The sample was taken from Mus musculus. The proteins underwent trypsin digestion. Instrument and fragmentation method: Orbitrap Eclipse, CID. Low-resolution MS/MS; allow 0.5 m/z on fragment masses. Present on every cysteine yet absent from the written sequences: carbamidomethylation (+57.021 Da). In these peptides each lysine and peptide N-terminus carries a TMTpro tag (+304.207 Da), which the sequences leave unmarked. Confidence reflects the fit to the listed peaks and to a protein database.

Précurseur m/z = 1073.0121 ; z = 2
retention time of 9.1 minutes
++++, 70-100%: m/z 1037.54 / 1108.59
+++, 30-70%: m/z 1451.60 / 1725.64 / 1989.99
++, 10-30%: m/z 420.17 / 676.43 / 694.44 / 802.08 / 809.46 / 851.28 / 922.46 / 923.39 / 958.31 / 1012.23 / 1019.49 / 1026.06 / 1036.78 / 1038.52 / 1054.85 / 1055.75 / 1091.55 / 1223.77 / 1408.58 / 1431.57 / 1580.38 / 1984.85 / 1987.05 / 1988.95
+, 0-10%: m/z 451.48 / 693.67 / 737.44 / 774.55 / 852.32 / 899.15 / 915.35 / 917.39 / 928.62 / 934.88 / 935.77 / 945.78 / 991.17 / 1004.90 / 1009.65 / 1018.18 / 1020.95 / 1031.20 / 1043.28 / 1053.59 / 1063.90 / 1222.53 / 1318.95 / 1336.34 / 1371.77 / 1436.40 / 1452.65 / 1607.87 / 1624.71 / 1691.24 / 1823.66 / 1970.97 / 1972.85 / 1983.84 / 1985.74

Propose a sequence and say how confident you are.
DTSENADGQNDENK
Certainty: almost certain, 99%

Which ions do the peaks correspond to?
420.17 b1, 451.48 y1, 676.43 y3-H2O, 694.44 y3, 737.44 b4, 809.46 y4, 851.28 b5, 852.32 b5 M+1, 922.46 b6, 923.39 y5, 1019.49 b7-H2O, 1037.54 b7, 1038.52 b7 M+1, 1063.90 p-H2O++, 1091.55 y7-NH3, 1108.59 y7, 1222.53 b9, 1223.77 y8, 1336.34 b10, 1408.58 y10, 1451.60 b11, 1452.65 b11 M+1, 1580.38 b12, 1624.71 y12, 1725.64 y13